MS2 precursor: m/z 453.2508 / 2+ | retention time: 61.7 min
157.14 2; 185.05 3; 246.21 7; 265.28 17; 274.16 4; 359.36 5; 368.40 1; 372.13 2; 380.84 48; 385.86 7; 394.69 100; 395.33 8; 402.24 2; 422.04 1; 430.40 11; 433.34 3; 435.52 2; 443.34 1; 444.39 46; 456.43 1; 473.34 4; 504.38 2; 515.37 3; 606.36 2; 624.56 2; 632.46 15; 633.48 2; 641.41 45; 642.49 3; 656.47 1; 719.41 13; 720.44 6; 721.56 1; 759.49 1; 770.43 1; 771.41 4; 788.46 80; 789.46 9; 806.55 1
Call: C(cam)LKAPAFV
Chance of being right: 0.99
Mods: carbamidomethylation on C1; Chemical formula: C42H68N10O10S; Precursor error: +3.3 ppm; Share of listed intensity explained: 73%; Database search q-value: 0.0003; From protein: Glutathione-dependent peroxiredoxin (GGE66_006469, A0A7W9ZZ10); Observed mass: 904.487 Da
Identified fragments:
157.14 2 ?; 185.05 3 ?; 246.21 7 a2; 265.28 17 y2; 274.16 4 b2; 359.36 5 ?; 368.40 1 ?; 372.13 2 ?; 380.84 48 ?; 385.86 7 ?; 394.69 100 b7²⁺; 395.33 8 ?; 402.24 2 b3; 422.04 1 ?; 430.40 11 ?; 433.34 3 y4; 435.52 2 ?; 443.34 1 ?; 444.39 46 parent-H2O²⁺; 456.43 1 ?; 473.34 4 b4; 504.38 2 y5; 515.37 3 ?; 606.36 2 ?; 624.56 2 ?; 632.46 15 y6; 633.48 2 y6 iso1; 641.41 45 b6; 642.49 3 b6 iso1; 656.47 1 ?; 719.41 13 ?; 720.44 6 ?; 721.56 1 ?; 759.49 1 ?; 770.43 1 ?; 771.41 4 b7-NH3; 788.46 80 b7; 789.46 9 b7 iso1; 806.55 1 ?

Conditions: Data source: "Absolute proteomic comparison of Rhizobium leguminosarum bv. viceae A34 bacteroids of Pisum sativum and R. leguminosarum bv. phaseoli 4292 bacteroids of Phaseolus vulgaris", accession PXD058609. Experimental condition: material: root nodule bacteroids. The proteins were cleaved with trypsin. Instrument: LTQ Orbitrap; fragmentation: CID. Fragments were measured at unit resolution, so match them within 0.5 m/z.